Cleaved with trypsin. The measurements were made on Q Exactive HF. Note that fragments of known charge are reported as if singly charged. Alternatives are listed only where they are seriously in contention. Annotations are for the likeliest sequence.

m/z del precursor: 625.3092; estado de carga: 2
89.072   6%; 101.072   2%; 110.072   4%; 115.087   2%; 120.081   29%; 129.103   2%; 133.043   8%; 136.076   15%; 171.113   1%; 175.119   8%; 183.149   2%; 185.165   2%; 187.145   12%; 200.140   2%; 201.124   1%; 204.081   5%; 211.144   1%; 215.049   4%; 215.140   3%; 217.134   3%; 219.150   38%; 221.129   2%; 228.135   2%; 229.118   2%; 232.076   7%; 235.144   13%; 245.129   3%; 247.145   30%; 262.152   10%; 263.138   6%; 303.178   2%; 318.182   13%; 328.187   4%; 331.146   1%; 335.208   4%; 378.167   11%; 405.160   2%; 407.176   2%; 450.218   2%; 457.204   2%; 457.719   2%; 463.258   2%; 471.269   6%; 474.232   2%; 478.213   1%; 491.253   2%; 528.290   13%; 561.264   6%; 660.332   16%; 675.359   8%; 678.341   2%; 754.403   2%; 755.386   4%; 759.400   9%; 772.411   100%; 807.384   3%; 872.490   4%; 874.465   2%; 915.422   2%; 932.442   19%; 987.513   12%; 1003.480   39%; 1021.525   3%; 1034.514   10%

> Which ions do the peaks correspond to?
{"y1": 175.119, "y3": 303.178, "y5": 471.269, "y6": 528.290, "y7": 675.359, "y8": 772.411, "y9": 932.442, "y10": 1003.480, "b2": 247.145, "b3": 318.182, "b4": 478.213, "y8-NH3": 755.386, "y9-NH3": 915.422, "a2": 219.150, "a4": 450.218, "int(VA)": 171.113, "int(AC(cam)-CO)": 204.081, "int(PF-CO)": 217.134, "int(AC(cam))": 232.076, "int(PF)": 245.129, "int(VAC(cam))": 331.146, "int(C(cam)PF)": 405.160, "imm F": 120.081, "imm C(cam)": 133.043}

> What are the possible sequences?
FVAC(cam)PFGPAGAR
ID confidence: 99%